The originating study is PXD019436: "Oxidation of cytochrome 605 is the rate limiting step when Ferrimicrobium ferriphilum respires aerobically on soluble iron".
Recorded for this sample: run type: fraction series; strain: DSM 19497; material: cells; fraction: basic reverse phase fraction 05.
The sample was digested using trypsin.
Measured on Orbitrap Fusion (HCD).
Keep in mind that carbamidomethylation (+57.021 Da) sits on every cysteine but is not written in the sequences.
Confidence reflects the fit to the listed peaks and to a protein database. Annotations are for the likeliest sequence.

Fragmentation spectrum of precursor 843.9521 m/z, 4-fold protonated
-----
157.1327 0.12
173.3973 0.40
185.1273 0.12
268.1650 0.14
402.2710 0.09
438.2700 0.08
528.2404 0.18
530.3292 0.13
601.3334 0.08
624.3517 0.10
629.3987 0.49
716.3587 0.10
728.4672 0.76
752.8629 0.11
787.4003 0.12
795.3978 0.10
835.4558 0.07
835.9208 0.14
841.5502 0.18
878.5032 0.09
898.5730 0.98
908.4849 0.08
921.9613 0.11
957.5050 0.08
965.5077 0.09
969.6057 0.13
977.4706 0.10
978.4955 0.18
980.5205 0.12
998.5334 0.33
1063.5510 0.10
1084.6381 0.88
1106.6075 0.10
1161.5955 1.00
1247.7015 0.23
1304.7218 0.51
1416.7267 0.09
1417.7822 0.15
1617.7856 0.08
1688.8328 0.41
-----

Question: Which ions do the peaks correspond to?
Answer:
y4: 402.2710
y5 +Q: 530.3292
y6 +V: 629.3987
y7 +V: 728.4672
y8 +L: 841.5502
y9 +G: 898.5730
y10 +A: 969.6057
y11 +N(+0.98): 1084.6381
y12 +Y: 1247.7015
y12++: 624.3517
y13 +G: 1304.7218
y18++: 878.5032
y23++: 1106.6075
b2 +AL: 185.1273
b9: 998.5334
b10 +Y: 1161.5955
b13 +PSA: 1416.7267
b15 +SN: 1617.7856
b16 +A: 1688.8328
b18++ +PG: 921.9613
b19++ +L: 978.4955
b21++ +LG: 1063.5510
b9-H2O: 980.5205
b16-H2O++: 835.9208
a2: 157.1327
int PGL: 268.1650
int PGLLG: 438.2700
int PSASNA: 528.2404
int PGLLGY: 601.3334

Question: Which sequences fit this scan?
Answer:
  ALLADIHTYYPSASNAPGLLGYN(+0.98)AGLVVQAALK, probability 99%

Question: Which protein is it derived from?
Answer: Leucine-specific-binding protein (livK, A0A0D8FQH3), residues 316 to 348.

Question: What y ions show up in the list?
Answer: y4, y5, y6, y7, y8, y9, y10, y11, y12, y13, y18 and y23.

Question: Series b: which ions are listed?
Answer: b2, b9, b10, b13, b15, b16, b18, b19 and b21.

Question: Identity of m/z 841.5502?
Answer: Peak m/z 841.5502 -> y8: the last 8 residues (LVVQAALK), charge 1+.